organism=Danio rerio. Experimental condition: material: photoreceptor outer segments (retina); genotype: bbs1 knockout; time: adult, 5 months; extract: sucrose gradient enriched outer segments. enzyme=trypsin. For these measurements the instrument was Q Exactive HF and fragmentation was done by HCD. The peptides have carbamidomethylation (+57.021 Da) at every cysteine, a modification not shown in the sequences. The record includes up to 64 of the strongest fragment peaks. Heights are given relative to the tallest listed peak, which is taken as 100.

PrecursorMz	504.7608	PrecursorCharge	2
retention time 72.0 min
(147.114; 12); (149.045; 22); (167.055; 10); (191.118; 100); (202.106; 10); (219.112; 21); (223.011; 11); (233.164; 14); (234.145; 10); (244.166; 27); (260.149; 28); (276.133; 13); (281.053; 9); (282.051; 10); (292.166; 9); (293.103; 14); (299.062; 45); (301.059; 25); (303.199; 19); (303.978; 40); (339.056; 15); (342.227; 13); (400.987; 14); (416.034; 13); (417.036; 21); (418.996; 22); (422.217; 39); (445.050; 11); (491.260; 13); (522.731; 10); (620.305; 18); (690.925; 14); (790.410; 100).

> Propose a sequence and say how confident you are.
AFGLEWASK (prob. 99%)

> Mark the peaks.
147.114  y1
191.118  a2
219.112  b2
234.145  y2
276.133  b3
491.260  y4
620.305  y5
790.410  y7